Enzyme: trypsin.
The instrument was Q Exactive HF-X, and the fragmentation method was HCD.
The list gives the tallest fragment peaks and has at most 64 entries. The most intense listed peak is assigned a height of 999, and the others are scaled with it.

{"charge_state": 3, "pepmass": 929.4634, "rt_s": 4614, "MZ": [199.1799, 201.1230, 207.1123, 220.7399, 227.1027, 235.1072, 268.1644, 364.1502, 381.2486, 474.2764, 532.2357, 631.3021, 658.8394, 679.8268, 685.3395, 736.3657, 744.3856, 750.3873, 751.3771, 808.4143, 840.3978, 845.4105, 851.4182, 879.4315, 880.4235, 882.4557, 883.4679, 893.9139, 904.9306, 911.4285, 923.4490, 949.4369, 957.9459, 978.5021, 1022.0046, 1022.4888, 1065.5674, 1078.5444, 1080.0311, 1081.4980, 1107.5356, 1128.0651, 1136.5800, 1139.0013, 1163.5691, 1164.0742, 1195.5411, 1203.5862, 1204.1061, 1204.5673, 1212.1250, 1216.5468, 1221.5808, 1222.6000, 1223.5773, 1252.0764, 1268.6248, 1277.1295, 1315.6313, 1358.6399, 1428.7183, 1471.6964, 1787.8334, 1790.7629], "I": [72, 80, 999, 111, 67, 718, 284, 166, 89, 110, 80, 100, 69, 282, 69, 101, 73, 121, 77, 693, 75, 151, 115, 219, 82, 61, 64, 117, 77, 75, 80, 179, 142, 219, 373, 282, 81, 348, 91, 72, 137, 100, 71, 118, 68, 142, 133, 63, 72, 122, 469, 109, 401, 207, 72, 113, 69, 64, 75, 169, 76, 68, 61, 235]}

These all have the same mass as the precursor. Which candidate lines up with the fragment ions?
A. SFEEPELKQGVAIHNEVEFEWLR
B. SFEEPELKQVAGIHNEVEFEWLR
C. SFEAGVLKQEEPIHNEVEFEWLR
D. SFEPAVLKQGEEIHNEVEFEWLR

D

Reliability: secure, 99%
Annotated peaks:
| m/z | ion |
|---|---|
| 474.2764 | y3 |
| 750.3873 | y5 |
| 879.4315 | y6 |
| 978.5021 | y7 |
| 1107.5356 | y8 |
| 1221.5808 | y9 |
| 1358.6399 | y10 |
| 679.8268 | y10²⁺ |
| 1471.6964 | y11 |
| 736.3657 | y11²⁺ |
| 893.9139 | y14²⁺ |
| 957.9459 | y15²⁺ |
| 1022.0046 | y16²⁺ |
| 1078.5444 | y17²⁺ |
| 1128.0651 | y18²⁺ |
| 1163.5691 | y19²⁺ |
| 1212.1250 | y20²⁺ |
| 808.4143 | y20³⁺ |
| 235.1072 | b2 |
| 364.1502 | b3 |
| 532.2357 | b5 |
| 631.3021 | b6 |
| 744.3856 | b7 |
| 1315.6313 | b12 |
| 1428.7183 | b13 |
| 904.9306 | b16²⁺ |
| 1203.5862 | y9-H2O |
| 1204.5673 | y9-NH3 |
| 949.4369 | y15-NH3²⁺ |
| 207.1123 | a2 |
| 923.4490 | parent-H2O³⁺ |
| 227.1027 | internal-EP |
| 268.1644 | internal-PAV |
| 381.2486 | internal-PAVL |
| 1164.0742 | y19²⁺+i |